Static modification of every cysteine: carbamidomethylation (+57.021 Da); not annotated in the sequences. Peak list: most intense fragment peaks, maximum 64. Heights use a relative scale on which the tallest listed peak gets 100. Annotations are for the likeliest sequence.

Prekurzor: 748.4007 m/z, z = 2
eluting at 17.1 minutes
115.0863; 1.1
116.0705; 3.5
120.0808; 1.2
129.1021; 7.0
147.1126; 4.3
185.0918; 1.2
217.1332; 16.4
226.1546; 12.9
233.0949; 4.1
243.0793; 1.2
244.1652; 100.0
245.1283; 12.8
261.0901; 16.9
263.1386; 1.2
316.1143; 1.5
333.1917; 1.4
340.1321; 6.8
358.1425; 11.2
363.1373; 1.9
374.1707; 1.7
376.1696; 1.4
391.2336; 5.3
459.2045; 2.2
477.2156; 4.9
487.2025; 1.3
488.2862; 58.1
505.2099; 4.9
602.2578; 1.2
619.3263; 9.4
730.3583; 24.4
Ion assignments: 147.1126 [y1 +K], 129.1021 [y1-H2O], 120.0808 [Imm-F]
Peptide matches:
1) KALNEINQFYQK, 55%
Precursor neutral mass: 1494.787 Da

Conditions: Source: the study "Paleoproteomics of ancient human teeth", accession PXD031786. Material from Homo sapiens was analysed. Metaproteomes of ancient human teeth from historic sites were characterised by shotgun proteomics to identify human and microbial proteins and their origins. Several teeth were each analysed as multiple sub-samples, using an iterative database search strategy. Sample conditions: material: ancient tooth. Digestion was done with trypsin. Source instrument: Orbitrap Exploris 480.